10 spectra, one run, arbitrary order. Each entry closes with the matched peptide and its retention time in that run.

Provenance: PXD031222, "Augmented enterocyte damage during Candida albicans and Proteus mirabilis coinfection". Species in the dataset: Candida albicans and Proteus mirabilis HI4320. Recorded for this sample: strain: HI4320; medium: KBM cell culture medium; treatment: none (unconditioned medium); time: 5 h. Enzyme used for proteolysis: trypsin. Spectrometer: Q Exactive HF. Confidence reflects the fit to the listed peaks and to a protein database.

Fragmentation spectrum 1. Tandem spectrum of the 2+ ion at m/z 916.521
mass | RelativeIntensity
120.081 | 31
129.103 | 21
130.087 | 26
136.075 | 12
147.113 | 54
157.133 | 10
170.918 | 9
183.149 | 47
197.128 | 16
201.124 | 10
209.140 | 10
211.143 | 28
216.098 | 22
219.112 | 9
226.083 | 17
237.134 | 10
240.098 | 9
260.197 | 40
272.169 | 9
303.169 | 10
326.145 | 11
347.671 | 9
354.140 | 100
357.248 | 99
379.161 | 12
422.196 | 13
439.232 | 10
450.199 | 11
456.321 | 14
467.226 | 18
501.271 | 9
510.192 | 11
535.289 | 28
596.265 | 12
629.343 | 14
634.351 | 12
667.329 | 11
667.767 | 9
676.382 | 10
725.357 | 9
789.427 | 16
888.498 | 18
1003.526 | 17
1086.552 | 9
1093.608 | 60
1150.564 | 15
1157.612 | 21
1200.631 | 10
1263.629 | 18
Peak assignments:
147.113,y1
260.197,y2
357.248,y3
456.321,y4
789.427,b7
888.498,b8
1003.526,b9
1150.564,b10
1263.629,b11
129.103,y1-H2O
130.087,y1-NH3
535.289,b5-H2O
634.351,b6-H2O
197.128,a2
Peptide candidates:
- [-17.0265]-QLINTVHVDM[+15.9949]LIVPLK: 99%
tR = 159.0 min

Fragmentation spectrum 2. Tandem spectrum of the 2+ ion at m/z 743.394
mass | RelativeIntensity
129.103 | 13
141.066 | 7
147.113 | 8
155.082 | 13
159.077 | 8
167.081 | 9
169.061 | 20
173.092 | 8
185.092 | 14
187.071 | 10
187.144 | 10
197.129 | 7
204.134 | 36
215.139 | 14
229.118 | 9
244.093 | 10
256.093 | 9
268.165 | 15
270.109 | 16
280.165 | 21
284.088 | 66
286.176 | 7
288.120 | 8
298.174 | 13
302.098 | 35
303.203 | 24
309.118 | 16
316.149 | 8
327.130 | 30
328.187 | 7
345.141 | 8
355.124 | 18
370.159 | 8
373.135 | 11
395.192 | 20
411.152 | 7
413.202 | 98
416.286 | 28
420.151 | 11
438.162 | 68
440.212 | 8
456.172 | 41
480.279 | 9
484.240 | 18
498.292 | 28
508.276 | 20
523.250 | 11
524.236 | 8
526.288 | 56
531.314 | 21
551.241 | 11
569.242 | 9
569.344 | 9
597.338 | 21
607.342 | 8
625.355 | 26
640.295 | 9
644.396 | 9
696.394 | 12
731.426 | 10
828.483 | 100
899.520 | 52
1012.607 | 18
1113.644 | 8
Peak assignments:
147.113,y1
204.134,y2
303.203,y3
416.286,y4
531.314,y5
644.396,y6
731.426,y7
828.483,y8
899.520,y9
1012.607,y10
1113.644,y11
187.071,b2
302.098,b3
373.135,b4
129.103,y1-H2O
286.176,y3-NH3
498.292,y10-NH3 2+
169.061,b2-H2O
284.088,b3-H2O
355.124,b4-H2O
456.172,b5-H2O
640.295,b7-H2O
159.077,a2
345.141,a4
155.082,internal AT-H2O
167.081,internal PS-H2O
173.092,internal AT
185.092,internal PS
187.144,internal TL-CO
197.129,internal TL-H2O
215.139,internal TL
229.118,internal LD
244.093,internal GDA
270.109,internal DAT-H2O
280.165,internal PSL-H2O
288.120,internal DAT
298.174,internal PSL
316.149,internal SLD
328.187,internal DLV
413.202,internal PSLD
526.288,internal PSLDL
625.355,internal PSLDLV
Peptide candidates:
- EGDATLAPSLDLVGK: 99%
tR = 101.7 min

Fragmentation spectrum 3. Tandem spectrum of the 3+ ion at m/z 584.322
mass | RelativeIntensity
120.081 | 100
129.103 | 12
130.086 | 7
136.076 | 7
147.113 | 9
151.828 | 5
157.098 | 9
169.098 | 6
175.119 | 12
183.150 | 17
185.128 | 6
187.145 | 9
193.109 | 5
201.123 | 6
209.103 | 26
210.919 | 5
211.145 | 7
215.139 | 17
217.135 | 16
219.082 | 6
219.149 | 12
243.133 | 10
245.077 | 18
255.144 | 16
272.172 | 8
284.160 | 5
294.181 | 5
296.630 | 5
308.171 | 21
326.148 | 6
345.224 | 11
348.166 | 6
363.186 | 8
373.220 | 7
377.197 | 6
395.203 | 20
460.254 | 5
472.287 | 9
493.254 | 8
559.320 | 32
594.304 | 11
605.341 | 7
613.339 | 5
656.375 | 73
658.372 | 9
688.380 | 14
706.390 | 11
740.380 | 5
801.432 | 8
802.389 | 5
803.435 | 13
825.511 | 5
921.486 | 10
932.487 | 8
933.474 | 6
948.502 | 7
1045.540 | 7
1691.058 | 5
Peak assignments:
175.119,y1
272.172,y2
373.220,y3
472.287,y4
559.320,y5
656.375,y6
803.435,y7
932.487,y8
209.103,b2
308.171,b3
395.203,b4
605.341,b6
706.390,b7
255.144,y2-NH3
377.197,b4-H2O
688.380,b7-H2O
183.150,internal PI-CO
187.145,internal IT-CO
201.123,internal VT
211.145,internal PI
215.139,internal IT
243.133,internal LE
284.160,internal VSP
120.081,imm. F
Peptide candidates:
- AHVSPITLEFPSVTPR: 99%
Further peaks fit a co-eluting peptide: LNHQTPIEDMIPFSTHITDK [z=4] - y1 147.113, y3 363.186, b4 493.254, b5 594.304, b8 933.474
tR = 112.0 min

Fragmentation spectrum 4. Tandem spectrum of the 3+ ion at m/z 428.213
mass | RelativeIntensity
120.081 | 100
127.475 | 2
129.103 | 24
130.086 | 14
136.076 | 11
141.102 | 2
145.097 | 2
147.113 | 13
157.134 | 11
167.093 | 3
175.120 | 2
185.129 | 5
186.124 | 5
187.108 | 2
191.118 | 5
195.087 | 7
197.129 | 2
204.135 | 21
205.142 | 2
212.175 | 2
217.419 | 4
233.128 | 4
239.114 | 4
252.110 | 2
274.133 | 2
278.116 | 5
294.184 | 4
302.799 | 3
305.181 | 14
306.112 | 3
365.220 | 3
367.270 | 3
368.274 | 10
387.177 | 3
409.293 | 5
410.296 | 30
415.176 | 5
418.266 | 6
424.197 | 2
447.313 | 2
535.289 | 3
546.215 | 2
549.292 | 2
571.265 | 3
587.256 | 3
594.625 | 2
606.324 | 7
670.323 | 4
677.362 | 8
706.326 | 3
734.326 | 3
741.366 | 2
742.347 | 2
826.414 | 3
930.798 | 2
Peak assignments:
147.113,y1
204.135,y2
305.181,y3
418.266,y4
826.414,y8
571.265,b6
734.326,b7
129.103,y1-H2O
130.086,y1-NH3
186.124,y2-H2O
187.108,y2-NH3
191.118,a2
167.093,internal HG-CO
195.087,internal HG
239.114,internal TH
252.110,internal HGG
278.116,internal GGY
415.176,internal HGGY
120.081,imm. F
136.076,imm. Y
Peptide candidates:
- FATHGGYMLTGK: 99%
tR = 36.7 min

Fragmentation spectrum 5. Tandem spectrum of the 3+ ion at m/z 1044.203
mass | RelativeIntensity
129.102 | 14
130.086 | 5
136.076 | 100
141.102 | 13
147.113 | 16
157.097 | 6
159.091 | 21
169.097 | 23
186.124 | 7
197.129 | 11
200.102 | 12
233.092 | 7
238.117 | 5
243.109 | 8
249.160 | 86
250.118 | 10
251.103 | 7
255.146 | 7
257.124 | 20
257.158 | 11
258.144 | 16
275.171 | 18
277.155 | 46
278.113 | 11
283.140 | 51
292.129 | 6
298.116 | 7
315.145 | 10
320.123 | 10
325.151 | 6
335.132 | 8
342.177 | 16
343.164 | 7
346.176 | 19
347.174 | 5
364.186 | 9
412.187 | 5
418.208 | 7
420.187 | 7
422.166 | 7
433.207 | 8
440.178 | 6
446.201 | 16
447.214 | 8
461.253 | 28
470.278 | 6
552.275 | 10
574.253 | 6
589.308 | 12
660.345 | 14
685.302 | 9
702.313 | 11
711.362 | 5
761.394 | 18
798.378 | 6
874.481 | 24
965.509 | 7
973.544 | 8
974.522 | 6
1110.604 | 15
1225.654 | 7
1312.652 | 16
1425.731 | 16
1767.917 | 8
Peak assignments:
147.113,y1
275.171,y2
461.253,y3
589.308,y4
660.345,y5
761.394,y6
874.481,y7
973.544,y8
1110.604,y9
1312.652,y11
1425.731,y12
277.155,b2
364.186,b3
129.102,y1-H2O
130.086,y1-NH3
258.144,y2-NH3
346.176,b3-H2O
433.207,b4-H2O
249.160,a2
141.102,internal PA-CO
169.097,internal PA
200.102,internal AQ
233.092,internal YS-H2O
243.109,internal NQ
250.118,internal NY-CO
251.103,internal YS
257.124,internal GAQ
278.113,internal NY
283.140,internal PAN
292.129,internal YGA
315.145,internal QW
335.132,internal NYG
342.177,internal VNQ
343.164,internal SSPA
420.187,internal YGAQ
446.201,internal PANY
136.076,imm. Y
159.091,imm. W
Peptide candidates:
- IYSSPANYGAQLVNQVLSDHVLTAQWQK: 99%
tR = 164.1 min

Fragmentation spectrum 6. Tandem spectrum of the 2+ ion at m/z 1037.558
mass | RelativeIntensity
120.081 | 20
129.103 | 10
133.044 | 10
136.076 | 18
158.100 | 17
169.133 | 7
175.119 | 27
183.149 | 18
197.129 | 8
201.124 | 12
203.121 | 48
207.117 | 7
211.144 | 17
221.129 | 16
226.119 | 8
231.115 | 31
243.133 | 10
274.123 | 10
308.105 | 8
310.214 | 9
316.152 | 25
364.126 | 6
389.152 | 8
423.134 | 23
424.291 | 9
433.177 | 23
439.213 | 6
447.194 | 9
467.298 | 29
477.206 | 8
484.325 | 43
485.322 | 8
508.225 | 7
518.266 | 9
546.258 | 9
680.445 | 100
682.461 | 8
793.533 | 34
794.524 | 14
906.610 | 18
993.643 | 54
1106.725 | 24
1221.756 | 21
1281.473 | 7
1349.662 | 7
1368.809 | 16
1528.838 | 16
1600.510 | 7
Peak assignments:
175.119,y1
484.325,y4
680.445,y6
793.533,y7
906.610,y8
993.643,y9
1106.725,y10
1221.756,y11
1368.809,y12
1528.838,y13
231.115,b2
433.177,b4
546.258,b5
467.298,y4-NH3
203.121,a2
518.266,a5
169.133,internal PV-CO
183.149,internal IP-CO
197.129,internal PV
201.124,internal IS
211.144,internal IP
274.123,internal LC[+57.0215]
308.105,internal C[+57.0215]F
310.214,internal IPV
316.152,internal SDL
423.134,internal C[+57.0215]FD
120.081,imm. F
133.044,imm. C(cam)
Peptide candidates:
- MVSDLC[+57.0215]FDISIIPVPIVR: 99%
tR = 174.5 min

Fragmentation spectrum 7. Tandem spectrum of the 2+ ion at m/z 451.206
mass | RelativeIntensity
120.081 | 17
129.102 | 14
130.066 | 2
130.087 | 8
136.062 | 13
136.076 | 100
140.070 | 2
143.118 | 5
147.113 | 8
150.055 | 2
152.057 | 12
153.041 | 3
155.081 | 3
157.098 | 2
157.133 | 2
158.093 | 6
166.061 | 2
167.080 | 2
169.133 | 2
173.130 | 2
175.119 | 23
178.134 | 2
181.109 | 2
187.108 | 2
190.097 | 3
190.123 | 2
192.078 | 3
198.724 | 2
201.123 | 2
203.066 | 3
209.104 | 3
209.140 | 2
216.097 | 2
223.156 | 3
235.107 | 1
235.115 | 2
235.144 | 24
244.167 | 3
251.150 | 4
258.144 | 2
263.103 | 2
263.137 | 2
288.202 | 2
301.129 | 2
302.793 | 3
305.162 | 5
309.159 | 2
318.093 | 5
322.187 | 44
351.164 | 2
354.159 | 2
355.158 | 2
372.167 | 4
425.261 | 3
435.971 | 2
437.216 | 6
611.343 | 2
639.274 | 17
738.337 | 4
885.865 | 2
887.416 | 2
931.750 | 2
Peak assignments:
175.119,y1
322.187,y2
437.216,y3
639.274,y5
738.337,y6
263.137,b2
158.093,y1-NH3
305.162,y2-NH3
235.144,a2
187.108,internal VS
203.066,internal SD
235.107,internal DF-CO
263.103,internal DF
318.093,internal SDD
120.081,imm. F
136.076,imm. Y
Peptide candidates:
- YVSDDFR: 99%
tR = 29.5 min

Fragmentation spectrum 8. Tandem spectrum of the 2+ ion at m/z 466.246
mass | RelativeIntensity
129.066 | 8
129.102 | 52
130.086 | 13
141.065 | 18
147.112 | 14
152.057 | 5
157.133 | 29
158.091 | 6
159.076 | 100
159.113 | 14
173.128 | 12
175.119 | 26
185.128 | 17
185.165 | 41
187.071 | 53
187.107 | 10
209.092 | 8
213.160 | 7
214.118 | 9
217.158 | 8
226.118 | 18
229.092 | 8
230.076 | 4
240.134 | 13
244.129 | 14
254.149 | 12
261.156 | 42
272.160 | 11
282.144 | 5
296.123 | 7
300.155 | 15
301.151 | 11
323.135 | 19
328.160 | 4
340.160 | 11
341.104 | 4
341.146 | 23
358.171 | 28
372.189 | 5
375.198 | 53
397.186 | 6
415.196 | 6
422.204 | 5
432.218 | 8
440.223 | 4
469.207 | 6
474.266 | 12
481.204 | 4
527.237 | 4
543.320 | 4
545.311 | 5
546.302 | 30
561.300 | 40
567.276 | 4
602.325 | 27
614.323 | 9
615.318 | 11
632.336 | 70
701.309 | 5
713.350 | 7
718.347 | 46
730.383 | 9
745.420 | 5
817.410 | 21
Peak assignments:
147.112,y1
261.156,y2
375.198,y3
474.266,y4
561.300,y5
632.336,y6
745.420,y7
187.071,b2
300.155,b3
129.102,y1-H2O
130.086,y1-NH3
244.129,y2-NH3
358.171,y3-NH3
614.323,y6-H2O
282.144,b3-H2O
159.076,a2
272.160,a3
157.133,internal AI-CO
159.113,internal SV-CO
185.128,internal AI
187.107,internal SV
214.118,internal VN
229.092,internal NN
301.151,internal SVN
328.160,internal VNN
372.189,internal ASVN
415.196,internal SVNN
Peptide candidates:
- DAIASVNNK: 99%
tR = 19.9 min

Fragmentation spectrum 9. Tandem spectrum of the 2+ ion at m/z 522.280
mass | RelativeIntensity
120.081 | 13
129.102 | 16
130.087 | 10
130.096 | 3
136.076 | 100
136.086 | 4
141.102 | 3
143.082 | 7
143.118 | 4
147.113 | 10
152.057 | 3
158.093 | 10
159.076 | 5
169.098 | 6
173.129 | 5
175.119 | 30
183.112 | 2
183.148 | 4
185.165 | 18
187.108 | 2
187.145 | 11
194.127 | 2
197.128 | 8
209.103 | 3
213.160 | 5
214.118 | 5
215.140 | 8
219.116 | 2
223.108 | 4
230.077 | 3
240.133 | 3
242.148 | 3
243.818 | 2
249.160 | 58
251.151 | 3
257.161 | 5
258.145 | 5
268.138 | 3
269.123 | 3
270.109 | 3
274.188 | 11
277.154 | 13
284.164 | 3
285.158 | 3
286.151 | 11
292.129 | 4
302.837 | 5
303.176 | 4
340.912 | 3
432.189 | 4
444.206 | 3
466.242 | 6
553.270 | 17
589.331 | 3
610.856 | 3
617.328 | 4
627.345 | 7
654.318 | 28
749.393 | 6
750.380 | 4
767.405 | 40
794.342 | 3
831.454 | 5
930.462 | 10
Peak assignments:
175.119,y1
303.176,y2
466.242,y3
553.270,y4
654.318,y5
767.405,y6
930.462,y7
277.154,b2
158.093,y1-NH3
286.151,y2-NH3
268.138,y4-H2O 2+
749.393,y6-H2O
750.380,y6-NH3
249.160,a2
187.145,internal LT-CO
197.128,internal LT-H2O
215.140,internal LT
292.129,internal YQ
136.076,imm. Y
Peptide candidates:
- LYLTSYQR: 99%
tR = 47.0 min

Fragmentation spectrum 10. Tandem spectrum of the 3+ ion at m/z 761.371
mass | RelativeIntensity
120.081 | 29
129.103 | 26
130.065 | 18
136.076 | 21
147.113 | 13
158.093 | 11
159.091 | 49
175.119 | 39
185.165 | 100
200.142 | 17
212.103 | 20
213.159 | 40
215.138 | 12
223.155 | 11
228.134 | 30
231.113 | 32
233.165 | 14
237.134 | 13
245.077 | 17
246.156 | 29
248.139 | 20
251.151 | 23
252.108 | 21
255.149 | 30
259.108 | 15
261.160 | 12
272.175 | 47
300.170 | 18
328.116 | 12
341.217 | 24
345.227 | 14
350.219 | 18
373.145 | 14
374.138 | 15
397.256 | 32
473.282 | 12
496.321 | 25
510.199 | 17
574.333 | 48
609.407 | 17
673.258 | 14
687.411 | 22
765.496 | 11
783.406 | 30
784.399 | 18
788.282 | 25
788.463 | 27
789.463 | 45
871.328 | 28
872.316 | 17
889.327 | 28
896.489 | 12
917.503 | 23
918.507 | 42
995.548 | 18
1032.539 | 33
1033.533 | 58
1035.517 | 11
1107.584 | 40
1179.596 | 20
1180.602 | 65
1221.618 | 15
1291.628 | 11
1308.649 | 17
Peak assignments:
147.113,y1
397.256,y3
496.321,y4
609.407,y5
765.496,y7
995.548,y9
252.108,b2
510.199,b4
673.258,b5
788.282,b6
889.327,b7
129.103,y1-H2O
871.328,b7-H2O
872.316,b7-NH3
136.076,imm. Y
Peptide candidates:
- HNEEYDTIEGVDDGVIVHLK: 99%
Further peaks fit a co-eluting peptide: LVQFDETITQVAR [z=2] - y1 175.119, b2 213.159, y2 246.156, b3 341.217, y4 473.282, y5 574.333, y6 687.411, y7 788.463, y8 917.503, y10 1179.596
tR = 96.7 min